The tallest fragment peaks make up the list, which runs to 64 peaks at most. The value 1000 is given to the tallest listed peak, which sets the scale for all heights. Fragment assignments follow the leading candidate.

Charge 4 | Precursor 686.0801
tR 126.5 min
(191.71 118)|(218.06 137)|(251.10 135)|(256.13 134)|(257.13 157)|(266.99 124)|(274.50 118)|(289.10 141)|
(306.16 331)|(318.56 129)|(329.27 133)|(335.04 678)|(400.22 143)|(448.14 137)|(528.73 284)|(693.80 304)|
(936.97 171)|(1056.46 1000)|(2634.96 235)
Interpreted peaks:
y2	306.16
y9	1056.46
y9²⁺	528.73
y12²⁺	693.80
internal GC[Carbamidomethyl]	218.06
internal AGC[Carbamidomethyl]	289.10
Assignment: TIEDDLVSALVQAGC[Carbamidomethyl]IPENHGTDMR
Match probability: 0.60
Close rivals: none in contention
Precursor neutral mass: 2740.291 Da

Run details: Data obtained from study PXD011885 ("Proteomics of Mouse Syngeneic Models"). The biological material was derived from Mus musculus. The sample: strain: A20; tumor type: B cell lymphoma; extract: membrane-enriched fraction. Digest: trypsin. The peptide ions were fragmented by HCD; the mass spectrometer was Q Exactive.